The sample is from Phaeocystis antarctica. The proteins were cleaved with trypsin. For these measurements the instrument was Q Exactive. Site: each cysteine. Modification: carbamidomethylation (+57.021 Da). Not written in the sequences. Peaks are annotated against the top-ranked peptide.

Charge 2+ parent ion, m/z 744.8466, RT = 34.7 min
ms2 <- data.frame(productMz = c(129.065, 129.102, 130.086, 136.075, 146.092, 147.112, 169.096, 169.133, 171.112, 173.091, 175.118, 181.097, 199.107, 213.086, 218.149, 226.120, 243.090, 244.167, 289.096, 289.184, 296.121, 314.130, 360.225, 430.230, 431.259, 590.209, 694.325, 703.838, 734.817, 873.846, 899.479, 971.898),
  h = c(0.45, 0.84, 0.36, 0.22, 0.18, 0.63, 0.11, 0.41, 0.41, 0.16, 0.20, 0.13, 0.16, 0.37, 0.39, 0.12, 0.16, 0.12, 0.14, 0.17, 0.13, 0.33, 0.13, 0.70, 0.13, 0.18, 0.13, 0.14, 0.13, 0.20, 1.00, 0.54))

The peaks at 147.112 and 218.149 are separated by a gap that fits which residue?
The separation is 71.037, consistent with alanine (A) at residue mass 71.037.

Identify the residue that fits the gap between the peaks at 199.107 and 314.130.
Between the peaks lies a gap of 115.023, matching aspartate (D), for which the residue mass is 115.027.

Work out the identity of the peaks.
147.112 (y1), 218.149 (y2), 289.184 (y3), 360.225 (y4), 431.259 (y5), 899.479 (y9), 694.325 (y13 2+), 199.107 (b2), 314.130 (b3), 590.209 (b5), 129.102 (y1-H2O), 130.086 (y1-NH3), 181.097 (b2-H2O), 296.121 (b3-H2O), 171.112 (a2), 213.086 (int PD)

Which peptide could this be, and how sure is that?
TPDEM(ox)PELEAAAAK - confident

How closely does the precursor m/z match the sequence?
theoretical_mz=744.8480; error=-1.8 ppm.

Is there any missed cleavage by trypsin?
No missed cleavages.

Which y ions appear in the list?
y1, y2, y3, y4, y5, y9 and y13.